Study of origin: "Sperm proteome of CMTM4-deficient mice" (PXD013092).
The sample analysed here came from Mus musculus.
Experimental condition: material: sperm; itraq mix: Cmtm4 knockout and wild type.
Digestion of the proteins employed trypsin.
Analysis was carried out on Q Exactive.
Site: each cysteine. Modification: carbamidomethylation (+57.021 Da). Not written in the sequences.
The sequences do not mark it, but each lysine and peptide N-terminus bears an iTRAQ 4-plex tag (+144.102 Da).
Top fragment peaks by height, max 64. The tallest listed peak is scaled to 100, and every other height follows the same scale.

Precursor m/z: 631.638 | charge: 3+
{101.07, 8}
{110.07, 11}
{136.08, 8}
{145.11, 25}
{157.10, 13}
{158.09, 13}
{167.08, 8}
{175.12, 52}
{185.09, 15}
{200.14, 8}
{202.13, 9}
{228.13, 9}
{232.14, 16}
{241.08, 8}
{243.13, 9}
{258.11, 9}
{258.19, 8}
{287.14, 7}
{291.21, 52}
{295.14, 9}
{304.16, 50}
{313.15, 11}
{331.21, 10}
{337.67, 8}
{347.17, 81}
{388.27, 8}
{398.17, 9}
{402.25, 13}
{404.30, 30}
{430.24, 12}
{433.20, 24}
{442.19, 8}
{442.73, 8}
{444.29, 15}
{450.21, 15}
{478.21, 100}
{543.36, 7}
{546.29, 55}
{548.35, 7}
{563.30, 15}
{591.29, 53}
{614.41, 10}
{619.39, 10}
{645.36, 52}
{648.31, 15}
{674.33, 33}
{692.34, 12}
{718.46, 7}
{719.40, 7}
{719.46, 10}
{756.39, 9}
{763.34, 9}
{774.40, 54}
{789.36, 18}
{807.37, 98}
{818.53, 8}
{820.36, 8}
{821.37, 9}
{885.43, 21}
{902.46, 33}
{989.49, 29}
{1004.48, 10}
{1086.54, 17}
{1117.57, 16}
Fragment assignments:
175.12 y1
304.16 y2
433.20 y3
546.29 y4
645.36 y5
774.40 y6
902.46 y7
989.49 y8
1086.54 y9
232.14 b1
347.17 b2
478.21 b3
591.29 b4
692.34 b5
807.37 b6
158.09 y1-NH3
287.14 y2-NH3
756.39 y6-H2O
885.43 y7-NH3
442.73 y7-H2O 2+
674.33 b5-H2O
789.36 b6-H2O
450.21 a3
563.30 a4
157.10 PS-CO internal
167.08 PS-H2O internal
185.09 PS internal
243.13 LE internal
258.11 QE internal
295.14 PSQ-H2O internal
313.15 PSQ internal
442.19 PSQE internal
101.07 immonium Q
145.11 tag ion
Putative IDs:
* SDMLTDPSQEVLEER [0.99]
Mods: only the fixed ones
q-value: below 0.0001
Protein's organism: Mus musculus
Measured neutral mass: 1891.892 Da
Order not shown by the fragments: none